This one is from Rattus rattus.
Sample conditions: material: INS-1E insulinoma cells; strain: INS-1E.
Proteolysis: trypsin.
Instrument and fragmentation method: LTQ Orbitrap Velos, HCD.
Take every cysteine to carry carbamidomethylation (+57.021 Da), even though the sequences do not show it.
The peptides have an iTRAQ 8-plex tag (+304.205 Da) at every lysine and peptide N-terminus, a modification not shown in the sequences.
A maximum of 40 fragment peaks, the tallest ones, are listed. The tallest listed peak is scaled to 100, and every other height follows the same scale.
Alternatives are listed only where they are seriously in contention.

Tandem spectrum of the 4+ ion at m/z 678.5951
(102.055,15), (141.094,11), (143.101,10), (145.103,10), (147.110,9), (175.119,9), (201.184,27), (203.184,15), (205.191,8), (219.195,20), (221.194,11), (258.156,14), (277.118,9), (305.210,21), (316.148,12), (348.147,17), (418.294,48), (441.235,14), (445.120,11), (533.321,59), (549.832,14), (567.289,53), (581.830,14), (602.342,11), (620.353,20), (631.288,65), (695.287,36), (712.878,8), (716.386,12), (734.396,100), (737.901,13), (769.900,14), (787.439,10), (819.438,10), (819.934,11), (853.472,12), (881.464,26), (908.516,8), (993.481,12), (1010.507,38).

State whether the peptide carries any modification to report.
Yes, it carries oxidation on M14 and oxidation on M16.

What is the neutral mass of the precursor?
First m/z − 1.00728, then × 4: 2710.351 Da.

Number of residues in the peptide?
Its length is 17 residues.

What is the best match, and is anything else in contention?
  LDSNFEVNFDKVPM(ox)EM(ox)R (99%)

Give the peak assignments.
175.12 y1+, 695.29 y5+, 348.15 y5++, 418.29 b1+, 533.32 b2+, 620.35 b3+, 734.40 b4+, 881.46 b5+, 1010.51 b6+, 258.16 y2-CH4SO+, 631.29 y5-CH4SO+, 316.15 y5-CH4SO++, 602.34 b3-H2O+, 716.39 b4-H2O+, 993.48 b6-NH3+, 853.47 a5+, 277.12 int. FE, 102.06 imm E, 305.21 cleaved tag

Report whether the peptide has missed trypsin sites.
Count: 1. Location: after K11.